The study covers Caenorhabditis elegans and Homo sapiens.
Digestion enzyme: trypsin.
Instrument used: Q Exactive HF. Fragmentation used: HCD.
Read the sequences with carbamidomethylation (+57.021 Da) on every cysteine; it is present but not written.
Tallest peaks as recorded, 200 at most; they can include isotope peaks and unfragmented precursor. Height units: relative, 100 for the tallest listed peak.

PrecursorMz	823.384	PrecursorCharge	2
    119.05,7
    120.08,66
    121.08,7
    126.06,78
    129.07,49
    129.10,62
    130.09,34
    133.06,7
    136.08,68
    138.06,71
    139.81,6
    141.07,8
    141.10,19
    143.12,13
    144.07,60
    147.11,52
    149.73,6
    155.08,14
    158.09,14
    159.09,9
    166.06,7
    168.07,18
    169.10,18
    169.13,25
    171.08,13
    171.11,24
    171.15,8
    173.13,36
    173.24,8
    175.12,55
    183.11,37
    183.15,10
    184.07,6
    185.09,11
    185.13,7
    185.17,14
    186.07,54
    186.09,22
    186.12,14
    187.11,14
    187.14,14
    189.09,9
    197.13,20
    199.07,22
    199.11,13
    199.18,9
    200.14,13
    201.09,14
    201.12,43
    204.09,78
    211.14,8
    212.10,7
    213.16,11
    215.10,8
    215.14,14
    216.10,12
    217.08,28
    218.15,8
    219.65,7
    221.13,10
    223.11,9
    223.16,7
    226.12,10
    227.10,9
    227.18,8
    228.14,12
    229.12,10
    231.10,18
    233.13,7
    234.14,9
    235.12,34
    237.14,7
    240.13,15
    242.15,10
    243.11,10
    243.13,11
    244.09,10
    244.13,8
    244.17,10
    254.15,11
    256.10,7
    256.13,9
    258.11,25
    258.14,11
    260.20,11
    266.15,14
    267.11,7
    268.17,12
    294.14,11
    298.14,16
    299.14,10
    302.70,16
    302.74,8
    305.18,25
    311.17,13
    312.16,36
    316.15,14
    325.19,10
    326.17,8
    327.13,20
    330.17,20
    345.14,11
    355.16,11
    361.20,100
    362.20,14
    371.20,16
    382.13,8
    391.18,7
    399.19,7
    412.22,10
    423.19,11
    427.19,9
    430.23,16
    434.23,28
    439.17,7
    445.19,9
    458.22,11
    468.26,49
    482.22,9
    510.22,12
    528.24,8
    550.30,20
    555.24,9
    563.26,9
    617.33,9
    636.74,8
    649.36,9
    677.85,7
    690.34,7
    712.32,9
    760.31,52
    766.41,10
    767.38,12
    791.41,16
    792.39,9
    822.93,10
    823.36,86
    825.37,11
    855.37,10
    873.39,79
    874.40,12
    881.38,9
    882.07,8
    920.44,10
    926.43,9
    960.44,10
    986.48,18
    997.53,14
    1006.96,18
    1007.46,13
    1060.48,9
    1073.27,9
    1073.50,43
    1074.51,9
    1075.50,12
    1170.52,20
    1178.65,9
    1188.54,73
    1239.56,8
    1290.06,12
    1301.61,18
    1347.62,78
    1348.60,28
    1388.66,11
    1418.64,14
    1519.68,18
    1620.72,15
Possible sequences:
1. GAESLDSIIN[Ammonia-loss]GGDEGTK | leaning
Peak identities: b2 (129.07); y1-H2O (129.10); y1-NH3 (130.09); y1 (147.11); b3 (258.11); int SLD-H2O (298.14); y3 (305.18); int ESL-H2O (312.16); int SLD (316.15); b4-H2O (327.13); int ESL (330.17); b4 (345.14); a5 (430.23); y4 (434.23); int ESLD (445.19); b5 (458.22); b6-H2O (555.24); y8 (760.31); y9-H2O (855.37); y9 (873.39); y9 isotope (874.40); y10 (986.48); y11 (1073.50); y11 isotope (1074.51); y12-H2O (1170.52); y12 (1188.54); y13 (1301.61); y14 (1388.66)